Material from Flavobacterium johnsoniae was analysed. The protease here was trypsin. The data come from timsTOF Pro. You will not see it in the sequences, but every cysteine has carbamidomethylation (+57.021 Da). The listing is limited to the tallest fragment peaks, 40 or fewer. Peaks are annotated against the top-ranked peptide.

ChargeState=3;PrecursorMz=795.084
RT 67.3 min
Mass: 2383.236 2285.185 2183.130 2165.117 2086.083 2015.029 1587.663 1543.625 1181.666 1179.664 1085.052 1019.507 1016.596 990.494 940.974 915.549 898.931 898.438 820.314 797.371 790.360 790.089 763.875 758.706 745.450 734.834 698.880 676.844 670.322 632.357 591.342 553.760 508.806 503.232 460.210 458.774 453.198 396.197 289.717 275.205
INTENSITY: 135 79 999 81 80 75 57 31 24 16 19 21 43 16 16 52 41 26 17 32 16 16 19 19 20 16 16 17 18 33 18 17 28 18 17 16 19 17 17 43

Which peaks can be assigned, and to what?
275.21 [y2 +KK], 632.36 [y5 +EDL], 745.45 [y6 +L], 915.55 [y8 +GL], 1016.60 [y9 +T], 508.81 [y9++], 1179.66 [y10 +Y], 2015.03 [y17], 2086.08 [y18 +A], 2183.13 [y19 +P], 990.49 [b9], 940.97 [b17++], 2165.12 [y19-H2O], 2383.24 [parent]

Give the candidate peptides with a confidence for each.
VTPAYDSQKDVYTGLLEDLKK (confidence 99%)

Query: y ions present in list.
y2, y5, y6, y8, y9, y10, y17, y18 and y19.

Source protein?
Starch-binding associating with outer membrane (SAMN05444388_11435, A0A1M5UL23), residues 148 to 168.